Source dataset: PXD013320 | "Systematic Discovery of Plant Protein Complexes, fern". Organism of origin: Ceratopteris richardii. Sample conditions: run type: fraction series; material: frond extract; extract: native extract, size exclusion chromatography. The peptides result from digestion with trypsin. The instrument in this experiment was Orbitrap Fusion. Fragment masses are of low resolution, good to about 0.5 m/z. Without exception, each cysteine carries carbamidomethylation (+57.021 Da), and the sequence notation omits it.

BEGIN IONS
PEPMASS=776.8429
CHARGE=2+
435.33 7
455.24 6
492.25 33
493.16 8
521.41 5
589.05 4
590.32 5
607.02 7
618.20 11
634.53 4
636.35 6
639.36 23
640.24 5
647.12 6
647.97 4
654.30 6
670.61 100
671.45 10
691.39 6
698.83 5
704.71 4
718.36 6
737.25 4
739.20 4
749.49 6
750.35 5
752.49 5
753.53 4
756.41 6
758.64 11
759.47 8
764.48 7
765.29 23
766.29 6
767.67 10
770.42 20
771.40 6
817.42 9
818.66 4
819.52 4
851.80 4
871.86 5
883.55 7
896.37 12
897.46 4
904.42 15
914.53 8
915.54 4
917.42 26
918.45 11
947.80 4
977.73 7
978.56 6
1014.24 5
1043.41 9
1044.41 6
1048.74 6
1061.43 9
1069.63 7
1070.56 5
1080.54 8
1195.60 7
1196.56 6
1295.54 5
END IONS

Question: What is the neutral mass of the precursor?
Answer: 1551.671 Da, where the mass equals 2 times (m/z − 1.00728).

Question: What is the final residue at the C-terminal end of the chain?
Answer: That is arginine (R).

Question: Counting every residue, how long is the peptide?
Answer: The peptide is 12 residues long.

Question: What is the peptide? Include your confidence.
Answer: EEVDYFMFGPYR
Est. probability: 0.99

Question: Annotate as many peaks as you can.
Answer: 492.25 y4; 917.42 y7; 639.36 y5; 765.29 b6-H2O; 770.42 y6; 896.37 b7-H2O; 918.45 y7 13C; 618.20 b5-H2O; 767.67 prec-H2O²⁺; 1043.41 b8-H2O; 1061.43 b8; 1080.54 y8; 914.53 b7; 493.16 y4 13C; 435.33 y3; 1195.60 y9; 766.29 b6-H2O 13C; 455.24 b4-H2O; 636.35 b5; 1196.56 y9 13C; 771.40 y6 13C; 1044.41 b8-H2O 13C; 640.24 y5 13C; 897.46 b7-H2O 13C; 915.54 b7 13C

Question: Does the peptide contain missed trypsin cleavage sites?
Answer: None were missed.

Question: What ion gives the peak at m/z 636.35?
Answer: m/z 636.35 is b5: the first 5 residues (EEVDY), charge 1+.

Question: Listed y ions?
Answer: y3, y4, y5, y6, y7, y8 and y9.

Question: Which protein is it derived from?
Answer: Bis(5'-adenosyl)-triphosphatase (KP509_34G004100, A0A8T2QIH4), residues 8 to 19.